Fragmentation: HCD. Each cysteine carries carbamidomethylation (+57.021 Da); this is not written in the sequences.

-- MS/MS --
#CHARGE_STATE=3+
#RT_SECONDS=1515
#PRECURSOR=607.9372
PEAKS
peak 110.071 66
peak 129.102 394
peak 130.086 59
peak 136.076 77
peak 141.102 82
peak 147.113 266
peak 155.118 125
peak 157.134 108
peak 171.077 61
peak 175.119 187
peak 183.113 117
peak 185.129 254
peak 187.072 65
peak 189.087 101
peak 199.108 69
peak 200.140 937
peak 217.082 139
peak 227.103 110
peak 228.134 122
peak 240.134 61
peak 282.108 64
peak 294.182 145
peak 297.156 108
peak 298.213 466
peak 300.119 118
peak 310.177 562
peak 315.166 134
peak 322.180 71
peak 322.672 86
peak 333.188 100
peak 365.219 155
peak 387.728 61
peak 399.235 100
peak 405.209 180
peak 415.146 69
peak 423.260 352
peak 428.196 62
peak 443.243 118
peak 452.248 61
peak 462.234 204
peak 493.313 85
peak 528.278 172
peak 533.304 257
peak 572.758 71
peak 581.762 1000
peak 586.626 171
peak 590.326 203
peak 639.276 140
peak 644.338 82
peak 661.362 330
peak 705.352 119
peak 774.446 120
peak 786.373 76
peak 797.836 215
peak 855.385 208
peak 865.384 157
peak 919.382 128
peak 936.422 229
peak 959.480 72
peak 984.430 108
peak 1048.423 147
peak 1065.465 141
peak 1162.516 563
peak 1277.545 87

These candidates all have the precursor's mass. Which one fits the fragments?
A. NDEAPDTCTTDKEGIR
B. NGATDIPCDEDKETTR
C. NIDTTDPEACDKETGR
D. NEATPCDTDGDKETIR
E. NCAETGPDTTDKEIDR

NIDTTDPEACDKETGR, choice C.

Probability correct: 99%
Fragment matches: 581.762 y10++, 200.140 a2, 1162.516 y10, 936.422 y8, 797.836 y14++, 462.234 y4, 590.326 y5, 175.119 y1, 865.384 y7, 1065.465 y9, 639.276 y11++, 217.082 internal DT, 315.166 a3, 228.134 b2, 705.352 y6, 227.103 internal PE, 189.087 internal DT-CO, 333.188 y3, 1277.545 y11, 572.758 y10-H2O++, 199.108 internal PE-CO